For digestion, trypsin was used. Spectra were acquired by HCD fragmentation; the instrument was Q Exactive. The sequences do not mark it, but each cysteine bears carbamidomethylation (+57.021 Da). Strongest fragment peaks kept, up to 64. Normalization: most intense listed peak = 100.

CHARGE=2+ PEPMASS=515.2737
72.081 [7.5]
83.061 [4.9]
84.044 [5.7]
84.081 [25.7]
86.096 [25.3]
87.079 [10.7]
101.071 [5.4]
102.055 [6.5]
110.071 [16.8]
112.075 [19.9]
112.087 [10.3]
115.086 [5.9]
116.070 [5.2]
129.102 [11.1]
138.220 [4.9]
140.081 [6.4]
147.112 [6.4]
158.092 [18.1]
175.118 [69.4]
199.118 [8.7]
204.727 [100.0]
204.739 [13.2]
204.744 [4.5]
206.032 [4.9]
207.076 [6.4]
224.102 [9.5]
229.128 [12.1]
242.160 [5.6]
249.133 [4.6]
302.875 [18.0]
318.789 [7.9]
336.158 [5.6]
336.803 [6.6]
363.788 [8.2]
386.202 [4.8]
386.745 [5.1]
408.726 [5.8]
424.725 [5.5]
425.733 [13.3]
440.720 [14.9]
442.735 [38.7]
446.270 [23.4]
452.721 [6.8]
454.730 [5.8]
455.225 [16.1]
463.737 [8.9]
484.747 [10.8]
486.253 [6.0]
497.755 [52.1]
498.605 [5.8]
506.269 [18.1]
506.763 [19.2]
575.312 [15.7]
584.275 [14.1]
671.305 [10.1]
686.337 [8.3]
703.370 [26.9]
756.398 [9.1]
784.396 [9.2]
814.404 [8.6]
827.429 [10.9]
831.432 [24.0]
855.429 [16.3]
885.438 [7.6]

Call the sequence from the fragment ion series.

Precursor neutral mass is 1028.533 Da (m/z 515.2737, charge state 2+).

The y series is read from the C-terminus and starts from water plus a proton (19.018):
y1 175.118: +156.100 = R
y ion 446.270: +271.152 = an unresolved gap
y ion 575.312: +129.042 = E
y ion 703.370: +128.058 = Q
y ion 831.432: +128.062 = Q
Subtracting the last y ion from MH+: 198.11 = possibly P + T (order not shown)

b fragments, read from the N-terminus, starting with one proton (1.007):
b ion 199.118: +198.111 = possibly P + T (order not shown)
b ion 584.275: +385.157 = an unresolved gap
b ion 671.305: +87.030 = S
b ion 784.396: +113.091 = L/I
b ion 855.429: +71.033 = A
MH+ less water exceeds the last b ion by 156.10, corresponding to R

From these steps alone: {198.111}QQESLAR. Any L could be I.

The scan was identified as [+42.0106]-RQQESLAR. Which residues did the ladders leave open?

198.111 Da is [+42.0106]-R, whose residues add up to 198.112.
Calculated mass 1028.536 Da; observed 1028.533 Da.

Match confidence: 0.85
Fragment matches: 84.044 is E-H2O immonium, 86.096 is L/I immonium, 101.071 is Q immonium, 102.055 is E immonium, 112.087 is R-NH3 immonium, 158.092 is y1-NH3+, 175.118 is y1+, 199.118 is b1+, 229.128 is y2-NH3+, 336.158 is b5++, 446.270 is y4+, 506.269 is parent-H2O++, 506.763 is parent-NH3++, 575.312 is y5+, 584.275 is b4+, 671.305 is b5+, 686.337 is y6-NH3+, 703.370 is y6+, 756.398 is a6+, 784.396 is b6+, 814.404 is y7-NH3+, 827.429 is a7+, 831.432 is y7+, 855.429 is b7+